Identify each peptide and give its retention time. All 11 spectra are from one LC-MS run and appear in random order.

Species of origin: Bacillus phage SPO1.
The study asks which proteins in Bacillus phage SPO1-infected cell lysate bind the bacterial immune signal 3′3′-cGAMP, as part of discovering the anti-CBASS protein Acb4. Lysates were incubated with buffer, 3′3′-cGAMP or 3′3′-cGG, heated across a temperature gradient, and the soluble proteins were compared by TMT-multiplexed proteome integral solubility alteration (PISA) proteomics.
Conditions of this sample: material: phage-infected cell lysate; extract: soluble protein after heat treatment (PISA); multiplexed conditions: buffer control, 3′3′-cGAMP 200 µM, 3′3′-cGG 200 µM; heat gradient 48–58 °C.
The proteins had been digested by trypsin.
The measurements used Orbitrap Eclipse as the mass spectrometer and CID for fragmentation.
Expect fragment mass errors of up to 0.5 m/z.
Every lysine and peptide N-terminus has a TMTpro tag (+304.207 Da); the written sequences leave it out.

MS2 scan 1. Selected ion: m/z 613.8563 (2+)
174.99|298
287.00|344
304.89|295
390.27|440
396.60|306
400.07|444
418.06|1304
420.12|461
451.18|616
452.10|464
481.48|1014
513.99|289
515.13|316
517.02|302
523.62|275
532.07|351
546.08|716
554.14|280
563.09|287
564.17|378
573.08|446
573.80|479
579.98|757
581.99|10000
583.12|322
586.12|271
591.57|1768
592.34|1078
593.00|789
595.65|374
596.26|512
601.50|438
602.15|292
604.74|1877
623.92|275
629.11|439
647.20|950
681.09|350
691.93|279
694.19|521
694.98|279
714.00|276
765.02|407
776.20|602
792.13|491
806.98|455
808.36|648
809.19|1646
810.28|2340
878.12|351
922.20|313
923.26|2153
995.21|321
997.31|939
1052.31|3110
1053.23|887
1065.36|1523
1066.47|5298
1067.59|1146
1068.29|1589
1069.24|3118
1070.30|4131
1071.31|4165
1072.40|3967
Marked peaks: 174.99 = y1, 579.98 = y4, 681.09 = y5, 809.19 = y6, 418.06 = b1, 546.08 = b2, 647.20 = b3, 810.28 = b4, 923.26 = b5, 1052.31 = b6, 287.00 = y2-NH3, 400.07 = y3-NH3, 563.09 = y4-NH3, 629.11 = b3-H2O, 604.74 = precursor-H2O(2+), 1053.23 = b6 M+1
First choice: IQTYIER (99%)
Retention time: 84.6 min

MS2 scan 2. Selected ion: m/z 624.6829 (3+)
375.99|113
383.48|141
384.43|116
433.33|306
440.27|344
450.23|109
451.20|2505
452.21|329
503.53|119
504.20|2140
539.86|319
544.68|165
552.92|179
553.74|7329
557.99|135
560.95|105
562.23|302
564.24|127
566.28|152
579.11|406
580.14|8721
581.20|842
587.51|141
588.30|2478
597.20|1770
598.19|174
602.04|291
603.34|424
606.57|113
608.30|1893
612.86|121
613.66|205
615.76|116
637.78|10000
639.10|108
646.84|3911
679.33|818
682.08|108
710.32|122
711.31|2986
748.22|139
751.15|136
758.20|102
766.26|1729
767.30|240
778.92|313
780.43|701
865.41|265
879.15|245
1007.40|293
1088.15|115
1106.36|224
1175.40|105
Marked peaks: 451.20 = y1, 580.14 = y2, 679.33 = y3, 766.26 = y4, 865.41 = y5, 440.27 = b5(2+), 1007.40 = b6, 504.20 = b6(2+), 1106.36 = b7, 553.74 = b7(2+), 597.20 = b8(2+), 646.84 = b9(2+), 711.31 = b10(2+), 562.23 = y2-H2O, 588.30 = b8-H2O(2+), 637.78 = b9-H2O(2+), 452.21 = y1 M+1, 581.20 = y2 M+1, 767.30 = y4 M+1
First choice: GLM(ox)EQQVSVEK (99%)
Retention time: 81.7 min

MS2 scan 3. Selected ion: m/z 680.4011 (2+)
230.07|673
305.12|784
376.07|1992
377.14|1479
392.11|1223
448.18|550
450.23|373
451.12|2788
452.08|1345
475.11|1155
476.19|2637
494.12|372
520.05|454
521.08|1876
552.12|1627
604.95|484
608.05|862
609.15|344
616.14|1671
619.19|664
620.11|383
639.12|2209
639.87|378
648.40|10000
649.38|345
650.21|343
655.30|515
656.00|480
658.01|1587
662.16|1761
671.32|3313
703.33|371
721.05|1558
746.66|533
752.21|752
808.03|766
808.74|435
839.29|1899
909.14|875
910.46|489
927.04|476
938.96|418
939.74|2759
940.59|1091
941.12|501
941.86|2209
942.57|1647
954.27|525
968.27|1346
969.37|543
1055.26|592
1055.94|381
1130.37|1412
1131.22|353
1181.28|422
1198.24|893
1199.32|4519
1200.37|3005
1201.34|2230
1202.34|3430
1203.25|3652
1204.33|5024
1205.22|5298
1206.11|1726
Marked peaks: 451.12 = y1, 552.12 = y2, 639.12 = y3, 752.21 = y4, 839.29 = y5, 968.27 = y6, 392.11 = b1, 521.08 = b2, 608.05 = b3, 721.05 = b4, 909.14 = b6, 703.33 = b4-H2O, 671.32 = precursor-H2O(2+), 609.15 = b3 M+1, 969.37 = y6 M+1
First choice: SESLSTK (99%)
Retention time: 42.8 min

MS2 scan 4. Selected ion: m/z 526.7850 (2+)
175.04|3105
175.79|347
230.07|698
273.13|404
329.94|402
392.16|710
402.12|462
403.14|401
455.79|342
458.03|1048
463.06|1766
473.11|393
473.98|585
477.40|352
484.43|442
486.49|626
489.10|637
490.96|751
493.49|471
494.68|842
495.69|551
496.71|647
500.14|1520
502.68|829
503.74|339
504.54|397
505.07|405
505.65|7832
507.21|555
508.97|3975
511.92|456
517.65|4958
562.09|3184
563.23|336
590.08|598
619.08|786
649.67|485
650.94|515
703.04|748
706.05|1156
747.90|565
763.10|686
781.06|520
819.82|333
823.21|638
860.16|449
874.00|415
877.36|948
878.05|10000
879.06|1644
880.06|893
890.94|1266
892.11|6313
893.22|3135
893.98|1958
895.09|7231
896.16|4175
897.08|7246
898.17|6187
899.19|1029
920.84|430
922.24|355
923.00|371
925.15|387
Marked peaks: 175.04 = y1, 490.96 = y5, 590.08 = y6, 392.16 = b1, 463.06 = b2, 562.09 = b3, 619.08 = b4, 706.05 = b5, 763.10 = b6, 878.05 = b7, 329.94 = y3-NH3, 473.11 = y5-H2O, 473.98 = y5-NH3, 860.16 = b7-H2O, 517.65 = precursor-H2O(2+), 563.23 = b3 M+1, 879.06 = b7 M+1
First choice: SAVGSGDR (99%)
Retention time: 10.7 min

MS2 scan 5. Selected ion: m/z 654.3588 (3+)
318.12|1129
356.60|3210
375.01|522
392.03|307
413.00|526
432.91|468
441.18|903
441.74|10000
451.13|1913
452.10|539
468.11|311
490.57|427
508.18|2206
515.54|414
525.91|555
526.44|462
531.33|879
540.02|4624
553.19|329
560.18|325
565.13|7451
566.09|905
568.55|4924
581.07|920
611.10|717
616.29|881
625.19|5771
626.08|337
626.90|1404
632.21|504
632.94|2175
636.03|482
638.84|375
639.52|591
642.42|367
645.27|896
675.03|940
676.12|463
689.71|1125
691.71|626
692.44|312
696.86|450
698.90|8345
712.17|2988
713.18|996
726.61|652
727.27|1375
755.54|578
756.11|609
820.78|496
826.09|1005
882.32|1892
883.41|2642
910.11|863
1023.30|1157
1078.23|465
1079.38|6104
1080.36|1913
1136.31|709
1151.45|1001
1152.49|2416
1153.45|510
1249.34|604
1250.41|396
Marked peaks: 451.13 = y1, 508.18 = y2, 565.13 = y3, 712.17 = y4, 356.60 = y4(2+), 882.32 = y6, 441.74 = y6(2+), 632.94 = y10(2+), 696.86 = y11(2+), 468.11 = b1, 883.41 = b5, 490.57 = b6(2+), 1079.38 = b7, 1136.31 = b8, 625.19 = b9(2+), 698.90 = b10(2+), 727.27 = b11(2+), 616.29 = b9-H2O(2+), 689.71 = b10-H2O(2+), 531.33 = b7-H2O(2+) or y8-NH3(2+), 540.02 = b7(2+) or y8(2+), 568.55 = b8(2+) or y9(2+), 452.10 = y1 M+1, 566.09 = y3 M+1, 713.18 = y4 M+1, 1080.36 = b7 M+1
First choice: YTQEGPVGLM(ox)GGK (99%)
Retention time: 90.9 min

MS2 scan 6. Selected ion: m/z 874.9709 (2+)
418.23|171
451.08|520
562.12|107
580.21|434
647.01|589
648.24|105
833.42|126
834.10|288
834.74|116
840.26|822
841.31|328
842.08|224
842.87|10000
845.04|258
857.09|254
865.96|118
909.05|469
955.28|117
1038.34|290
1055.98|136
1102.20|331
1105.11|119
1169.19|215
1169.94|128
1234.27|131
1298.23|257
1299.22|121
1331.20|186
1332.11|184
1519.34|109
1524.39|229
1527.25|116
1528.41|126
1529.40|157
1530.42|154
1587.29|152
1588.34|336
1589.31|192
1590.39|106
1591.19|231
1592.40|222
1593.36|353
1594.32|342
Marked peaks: 451.08 = y1, 580.21 = y2, 840.26 = y4, 1102.20 = y6, 647.01 = b3, 909.05 = b5, 1169.19 = b7, 1298.23 = b8, 1038.34 = b6-H2O, 841.31 = y4 M+1, 1299.22 = b8 M+1
First choice: LNDM(ox)DFIEK (99%)
Retention time: 119.2 min

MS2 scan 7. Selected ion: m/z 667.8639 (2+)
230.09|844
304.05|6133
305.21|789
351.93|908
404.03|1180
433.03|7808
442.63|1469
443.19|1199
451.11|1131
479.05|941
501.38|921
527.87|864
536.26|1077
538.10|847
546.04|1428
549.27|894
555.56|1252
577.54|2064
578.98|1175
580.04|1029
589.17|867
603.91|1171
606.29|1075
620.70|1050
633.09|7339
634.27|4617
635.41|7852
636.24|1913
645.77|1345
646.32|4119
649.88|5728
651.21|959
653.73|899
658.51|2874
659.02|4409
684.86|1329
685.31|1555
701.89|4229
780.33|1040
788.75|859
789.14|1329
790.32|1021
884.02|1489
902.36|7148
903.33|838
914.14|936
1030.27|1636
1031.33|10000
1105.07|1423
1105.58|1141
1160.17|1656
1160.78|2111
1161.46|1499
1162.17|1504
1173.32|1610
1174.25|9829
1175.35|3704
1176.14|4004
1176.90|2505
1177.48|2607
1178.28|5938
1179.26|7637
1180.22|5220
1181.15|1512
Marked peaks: 304.05 = y2, 701.89 = y6, 789.14 = y7, 546.04 = b2, 633.09 = b3, 1031.33 = b7, 433.03 = y3 or b1, 902.36 = y8 or b6, 659.02 = precursor-H2O(2+)
First choice: QLSPTAEER (95%)
Retention time: 31.6 min

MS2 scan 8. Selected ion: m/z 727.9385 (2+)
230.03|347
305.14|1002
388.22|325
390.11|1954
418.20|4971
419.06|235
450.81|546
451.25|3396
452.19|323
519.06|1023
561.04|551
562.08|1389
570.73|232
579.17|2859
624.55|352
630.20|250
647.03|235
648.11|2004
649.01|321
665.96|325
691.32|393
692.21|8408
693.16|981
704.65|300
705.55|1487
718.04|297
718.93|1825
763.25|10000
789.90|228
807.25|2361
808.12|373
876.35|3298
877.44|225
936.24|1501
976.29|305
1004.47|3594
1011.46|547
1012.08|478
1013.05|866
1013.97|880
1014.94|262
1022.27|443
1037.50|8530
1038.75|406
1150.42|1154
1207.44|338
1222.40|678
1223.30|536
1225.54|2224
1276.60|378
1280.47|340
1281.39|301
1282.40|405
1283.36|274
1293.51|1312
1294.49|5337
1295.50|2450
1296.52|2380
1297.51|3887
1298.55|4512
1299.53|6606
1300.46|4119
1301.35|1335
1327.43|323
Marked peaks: 451.25 = y1, 579.17 = y2, 692.21 = y3, 807.25 = y4, 936.24 = y5, 1037.50 = y6, 418.20 = b1, 519.06 = b2, 648.11 = b3, 763.25 = b4, 876.35 = b5, 1004.47 = b6, 562.08 = y2-NH3, 630.20 = b3-H2O, 390.11 = a1, 718.93 = precursor-H2O(2+), 419.06 = b1 M+1, 452.19 = y1 M+1, 649.01 = b3 M+1, 693.16 = y3 M+1, 808.12 = y4 M+1, 877.44 = b5 M+1
First choice: ITEDIQK (99%)
Retention time: 87.9 min

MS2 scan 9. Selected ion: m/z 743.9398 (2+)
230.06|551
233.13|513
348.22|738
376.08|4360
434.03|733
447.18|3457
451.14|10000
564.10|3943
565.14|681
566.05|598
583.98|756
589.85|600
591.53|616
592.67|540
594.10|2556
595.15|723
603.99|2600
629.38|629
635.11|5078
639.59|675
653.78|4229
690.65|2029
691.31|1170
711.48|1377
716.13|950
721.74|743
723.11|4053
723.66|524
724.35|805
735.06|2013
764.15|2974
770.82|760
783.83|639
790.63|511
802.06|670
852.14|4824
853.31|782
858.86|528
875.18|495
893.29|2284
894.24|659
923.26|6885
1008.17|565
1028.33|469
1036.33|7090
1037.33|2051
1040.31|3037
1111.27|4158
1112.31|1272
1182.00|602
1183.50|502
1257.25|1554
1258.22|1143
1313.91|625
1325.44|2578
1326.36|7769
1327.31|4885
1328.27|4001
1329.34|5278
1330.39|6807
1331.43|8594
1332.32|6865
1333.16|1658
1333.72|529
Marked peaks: 451.14 = y1, 564.10 = y2, 635.11 = y3, 764.15 = y4, 893.29 = y5, 1040.31 = y6, 1111.27 = y7, 376.08 = b1, 594.10 = b3, 723.11 = b4, 852.14 = b5, 923.26 = b6, 1036.33 = b7, 434.03 = y1-NH3, 875.18 = y5-H2O, 447.18 = y5(2+) or b2, 565.14 = y2 M+1, 595.15 = b3 M+1, 853.31 = b5 M+1, 894.24 = y5 M+1, 1037.33 = b7 M+1, 1112.31 = y7 M+1
First choice: AAFEEAIK (99%)
Retention time: 109.7 min

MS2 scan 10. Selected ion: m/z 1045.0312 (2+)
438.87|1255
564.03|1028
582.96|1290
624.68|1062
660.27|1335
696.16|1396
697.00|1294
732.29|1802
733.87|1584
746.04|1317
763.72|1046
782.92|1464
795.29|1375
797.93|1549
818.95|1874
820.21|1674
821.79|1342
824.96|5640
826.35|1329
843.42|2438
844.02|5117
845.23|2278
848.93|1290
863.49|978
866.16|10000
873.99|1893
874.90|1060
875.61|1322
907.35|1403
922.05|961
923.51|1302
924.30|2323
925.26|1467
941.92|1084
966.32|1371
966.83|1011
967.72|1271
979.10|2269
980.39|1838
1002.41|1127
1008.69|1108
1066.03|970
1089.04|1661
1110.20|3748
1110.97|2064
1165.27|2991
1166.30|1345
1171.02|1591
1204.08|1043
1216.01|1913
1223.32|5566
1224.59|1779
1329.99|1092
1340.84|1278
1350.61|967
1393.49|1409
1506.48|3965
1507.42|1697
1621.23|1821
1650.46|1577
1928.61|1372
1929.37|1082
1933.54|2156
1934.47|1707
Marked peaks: 438.87 = y3, 866.16 = y7, 979.10 = y8, 1165.27 = y9, 1393.49 = y11, 1506.48 = y12, 582.96 = b2, 696.16 = b3, 824.96 = b4, 924.30 = b5, 1110.20 = b6, 1223.32 = b7, 1650.46 = b11, 925.26 = b5 M+1, 1166.30 = y9 M+1, 1507.42 = y12 M+1
First choice: YDIEVWIPSQDTYR (99%)
Retention time: 169.2 min

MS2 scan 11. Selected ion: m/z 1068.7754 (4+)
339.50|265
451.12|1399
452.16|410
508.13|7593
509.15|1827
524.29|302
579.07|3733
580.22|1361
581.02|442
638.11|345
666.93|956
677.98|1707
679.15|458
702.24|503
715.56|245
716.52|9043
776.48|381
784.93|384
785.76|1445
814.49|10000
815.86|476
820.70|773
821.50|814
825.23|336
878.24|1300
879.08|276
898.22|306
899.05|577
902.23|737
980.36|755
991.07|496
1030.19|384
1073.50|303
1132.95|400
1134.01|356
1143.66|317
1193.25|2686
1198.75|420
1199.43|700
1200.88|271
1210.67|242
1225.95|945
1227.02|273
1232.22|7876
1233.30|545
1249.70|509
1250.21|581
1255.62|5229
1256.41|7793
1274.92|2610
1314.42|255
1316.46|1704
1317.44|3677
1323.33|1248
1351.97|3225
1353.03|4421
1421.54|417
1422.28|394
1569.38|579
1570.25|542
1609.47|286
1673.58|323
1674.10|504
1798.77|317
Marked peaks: 451.12 = y1, 508.13 = y2, 579.07 = y3, 677.98 = y4, 339.50 = y4(2+), 825.23 = y5, 785.76 = y12(2+), 820.70 = y13(2+), 1274.92 = y21(2+), 1323.33 = y22(2+), 524.29 = b7(2+), 638.11 = b9(2+), 666.93 = b10(2+), 716.52 = b11(2+), 814.49 = b13(2+), 898.22 = b15(2+), 1316.46 = b22(2+), 1351.97 = b23(2+), 1673.58 = b29(2+), 1200.88 = b20-H2O(2+), 1255.62 = y33-H2O(3+) or b33(3+), 452.16 = y1 M+1, 509.15 = y2 M+1, 580.22 = y3 M+1
First choice: GQYHAGEIDGVPVPAYTDEDNVAPDSNTETFVAGK (99%)
Retention time: 152.6 min